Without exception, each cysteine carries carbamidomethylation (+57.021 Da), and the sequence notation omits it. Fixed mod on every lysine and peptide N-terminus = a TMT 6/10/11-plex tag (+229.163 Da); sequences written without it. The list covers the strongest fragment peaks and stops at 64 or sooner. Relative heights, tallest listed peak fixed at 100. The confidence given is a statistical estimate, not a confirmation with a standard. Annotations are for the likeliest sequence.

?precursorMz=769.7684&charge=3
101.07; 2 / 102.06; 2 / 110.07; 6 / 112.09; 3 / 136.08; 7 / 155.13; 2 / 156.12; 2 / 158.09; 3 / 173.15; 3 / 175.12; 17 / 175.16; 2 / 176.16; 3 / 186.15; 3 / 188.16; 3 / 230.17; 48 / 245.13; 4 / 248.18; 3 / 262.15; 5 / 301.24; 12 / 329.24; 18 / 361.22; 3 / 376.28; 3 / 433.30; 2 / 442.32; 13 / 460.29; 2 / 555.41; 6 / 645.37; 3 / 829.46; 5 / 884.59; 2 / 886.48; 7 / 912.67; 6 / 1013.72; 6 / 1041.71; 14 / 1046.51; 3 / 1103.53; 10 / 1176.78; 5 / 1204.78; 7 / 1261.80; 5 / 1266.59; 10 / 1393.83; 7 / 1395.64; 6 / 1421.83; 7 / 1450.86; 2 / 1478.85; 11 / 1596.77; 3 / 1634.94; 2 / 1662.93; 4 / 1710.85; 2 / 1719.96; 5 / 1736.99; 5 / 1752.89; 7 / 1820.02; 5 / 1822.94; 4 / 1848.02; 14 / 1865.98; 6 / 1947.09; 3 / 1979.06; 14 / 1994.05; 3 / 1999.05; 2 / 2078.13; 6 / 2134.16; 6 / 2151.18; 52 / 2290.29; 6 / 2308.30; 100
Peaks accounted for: 175.12 y1 +R; 262.15 y2 +S; 361.22 y3 +V; 460.29 y4 +V; 645.37 y6 +GQ; 829.46 y8 +PS; 886.48 y9 +G; 1046.51 y10 +C; 1103.53 y11 +G; 1266.59 y12 +Y; 1395.64 y13 +E; 1752.89 y14 +K; 1865.98 y15 +I; 1979.06 y16 +L; 329.24 b1 +V; 442.32 b2 +L; 555.41 b3 +I; 912.67 b4 +K; 1041.71 b5 +E; 1204.78 b6 +Y; 1261.80 b7 +G; 1421.83 b8 +C; 1478.85 b9 +G; 1662.93 b11 +PS; 1719.96 b12 +G; 1848.02 b13 +Q; 1947.09 b14 +V; 158.09 y1-NH3; 245.13 y2-NH3; 301.24 a1; 1013.72 a5; 1176.78 a6; 1393.83 a8; 1450.86 a9; 1634.94 a11; 1820.02 a13; 101.07 imm. Q; 102.06 imm. E; 112.09 imm. R-NH3; 136.08 imm. Y; 230.17 tag ion
Suggested sequence: VLIKEYGCGPSGQVVSR
Estimated confidence: very strong
Could also be: none in contention
Monoisotopic mass: 2306.2822 Da | Precursor mass error: +0.5 ppm | Explained intensity: 59% | Backbone bonds with an ion: 15 of 16 | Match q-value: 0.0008 | Stretches of unproven order: P10-S11

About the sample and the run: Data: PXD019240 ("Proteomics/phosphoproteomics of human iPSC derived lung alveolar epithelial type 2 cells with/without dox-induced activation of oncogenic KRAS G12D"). This sample is of Homo sapiens origin. Recorded for this sample: strain: iPSC line with NKX2-1 GFP and SFTPC tdTomato reporters; material: iPSC-derived alveolar epithelial type 2 cells; genotype: doxycycline-inducible KRAS G12D in AAVS1; extract: whole proteome; tmt mix: doxycycline vs vehicle. The enzyme used for digestion was trypsin. Run on Q Exactive HF-X. These are deconvoluted peaks, so an ion of higher charge, the precursor included, can appear at its 1+ m/z.